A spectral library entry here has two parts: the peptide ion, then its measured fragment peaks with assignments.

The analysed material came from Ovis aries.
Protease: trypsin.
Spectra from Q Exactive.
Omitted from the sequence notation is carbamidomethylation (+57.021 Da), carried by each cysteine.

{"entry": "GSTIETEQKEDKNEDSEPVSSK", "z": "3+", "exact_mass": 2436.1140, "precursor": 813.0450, "x": [169.133,187.144,200.103,210.088,228.098,234.145,237.367,240.134,246.108,272.172,284.161,287.253,295.177,298.034,318.728,321.178,341.182,517.297,602.627,733.371,848.404,851.403,859.394,924.928,977.442,1031.464,1039.978,1040.970,1091.485,1447.229,1463.631,1949.884,2078.945], "int": [26,21,7,24,82,31,5,7,13,10,12,5,8,5,6,52,8,100,8,41,12,8,8,9,14,17,2,2,29,10,14,42,61], "ion": ["","","","","b3-H2O","y2","","","b3","","PVS internal","","","","","y3","b4-H2O","y5","","y7","y8","y15-H2O^2","","y16^2","y9","y18-NH3^2","y18^2","","y10","","","y17","y18"]}
Confidence: 0.99